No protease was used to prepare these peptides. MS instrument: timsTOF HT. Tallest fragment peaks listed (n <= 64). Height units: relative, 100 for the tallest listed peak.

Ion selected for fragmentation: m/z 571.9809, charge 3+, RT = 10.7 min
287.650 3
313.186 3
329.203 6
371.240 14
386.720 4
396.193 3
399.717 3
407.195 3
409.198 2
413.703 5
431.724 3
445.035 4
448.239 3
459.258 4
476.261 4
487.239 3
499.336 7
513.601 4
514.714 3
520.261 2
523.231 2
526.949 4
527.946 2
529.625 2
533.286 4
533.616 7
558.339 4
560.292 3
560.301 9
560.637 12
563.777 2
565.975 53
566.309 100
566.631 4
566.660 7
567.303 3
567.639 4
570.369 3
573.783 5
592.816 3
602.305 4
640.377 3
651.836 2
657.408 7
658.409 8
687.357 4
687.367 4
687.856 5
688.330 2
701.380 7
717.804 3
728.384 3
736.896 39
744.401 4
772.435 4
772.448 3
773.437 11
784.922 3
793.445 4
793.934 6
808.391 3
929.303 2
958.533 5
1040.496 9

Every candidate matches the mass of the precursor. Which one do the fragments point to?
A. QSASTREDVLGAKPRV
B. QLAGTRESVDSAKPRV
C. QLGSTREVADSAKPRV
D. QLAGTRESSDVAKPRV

The answer is B, QLAGTRESVDSAKPRV.

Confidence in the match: 0.99
Matched peaks: 566.31 [precursor-NH3³⁺]; 565.98 [precursor-H2O³⁺]; 736.90 [y14²⁺]; 371.24 [y3]; 1040.50 [b10-NH3]; 499.34 [y4]; 701.38 [y13²⁺]; 657.41 [y6]; 329.20 [y6²⁺]; 958.53 [y9]; 413.70 [b8-NH3²⁺]; 772.44 [y7]; 793.45 [y15²⁺]; 386.72 [y7²⁺]; 728.38 [y14-NH3²⁺]; 640.38 [y6-NH3]; 784.92 [y15-NH3²⁺]; 570.37 [y5]; 313.19 [b3]; 563.78 [b11-H2O²⁺]; 520.26 [b10-H2O²⁺]